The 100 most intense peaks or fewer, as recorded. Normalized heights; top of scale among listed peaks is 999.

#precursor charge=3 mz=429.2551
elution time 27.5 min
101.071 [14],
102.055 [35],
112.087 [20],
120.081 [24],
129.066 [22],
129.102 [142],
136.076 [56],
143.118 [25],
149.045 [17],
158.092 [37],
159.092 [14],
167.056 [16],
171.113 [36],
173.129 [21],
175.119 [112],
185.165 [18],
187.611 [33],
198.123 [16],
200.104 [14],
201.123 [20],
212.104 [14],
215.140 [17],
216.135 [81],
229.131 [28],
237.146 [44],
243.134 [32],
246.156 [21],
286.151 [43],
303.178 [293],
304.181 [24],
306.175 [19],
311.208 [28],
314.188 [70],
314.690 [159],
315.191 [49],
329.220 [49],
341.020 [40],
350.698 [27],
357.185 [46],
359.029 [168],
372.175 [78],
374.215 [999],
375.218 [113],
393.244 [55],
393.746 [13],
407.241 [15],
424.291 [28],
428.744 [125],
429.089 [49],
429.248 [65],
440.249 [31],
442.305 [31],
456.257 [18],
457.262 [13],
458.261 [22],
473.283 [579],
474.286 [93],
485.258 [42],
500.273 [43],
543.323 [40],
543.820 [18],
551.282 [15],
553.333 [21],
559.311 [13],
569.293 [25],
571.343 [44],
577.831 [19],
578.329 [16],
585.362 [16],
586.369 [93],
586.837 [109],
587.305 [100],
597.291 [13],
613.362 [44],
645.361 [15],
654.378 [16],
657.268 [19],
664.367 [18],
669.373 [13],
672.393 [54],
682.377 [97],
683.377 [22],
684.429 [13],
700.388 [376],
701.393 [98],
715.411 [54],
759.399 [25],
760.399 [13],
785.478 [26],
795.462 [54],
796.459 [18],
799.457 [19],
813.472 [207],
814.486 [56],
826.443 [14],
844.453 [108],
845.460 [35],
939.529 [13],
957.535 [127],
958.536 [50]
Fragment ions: 175.119 (y1); 246.156 (y2); 303.178 (y3); 374.215 (y4); 187.611 (y4++); 473.283 (y5); 237.146 (y5++); 586.369 (y6); 715.411 (y7); 844.453 (y8); 957.535 (y9); 543.323 (y10++); 586.837 (y11++); 201.123 (b2); 329.220 (b3); 442.305 (b4); 571.343 (b5); 700.388 (b6); 350.698 (b6++); 813.472 (b7); 407.241 (b7++); 158.092 (y1-NH3); 229.131 (y2-NH3); 286.151 (y3-NH3); 357.185 (y4-NH3); 456.257 (y5-NH3); 826.443 (y8-H2O); 939.529 (y9-H2O); 577.831 (y11-H2O++); 311.208 (b3-H2O); 424.291 (b4-H2O); 553.333 (b5-H2O); 682.377 (b6-H2O); 795.462 (b7-H2O); 173.129 (a2); 672.393 (a6); 785.478 (a7); 101.071 (int AG-CO); 129.066 (int AG); 143.118 (int VA-CO); 171.113 (int VA); 198.123 (int SK-H2O); 200.104 (int AGA); 215.140 (int LE-CO); 216.135 (int SK); 243.134 (int LE); 372.175 (int LEE); 458.261 (int SKLE); 485.258 (int LEEI); 500.273 (int KLEE); 102.055 (imm E); 112.087 (imm R-NH3); 304.181 (y3 13C); 375.218 (y4 13C); 474.286 (y5 13C); 543.820 (y10++ 13C); 578.329 (y11-H2O++ 13C); 683.377 (b6-H2O 13C); 701.393 (b6 13C); 796.459 (b7-H2O 13C); 845.460 (y8 13C); 958.536 (y9 13C)
Top hit: ISKLEEIVAGAR 99%
PTMs: none
Formula: C56H100N16O18
Error: +2.6 ppm
Share of listed intensity explained: 76%
From protein: Transcription elongation factor GreA (greA, F0RE72)
Taxon: Cellulophaga lytica

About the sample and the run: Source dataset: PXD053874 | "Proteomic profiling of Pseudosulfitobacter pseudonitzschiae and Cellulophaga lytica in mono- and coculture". Species in the dataset: Cellulophaga lytica and Pseudosulfitobacter pseudonitzschiae. Sample conditions: material: cells from agar colonies; medium: RMAR agar (1.2% agar). Proteins were cut into peptides with trypsin. The fragmentation method was HCD, and the measurements were made on Orbitrap Exploris 480.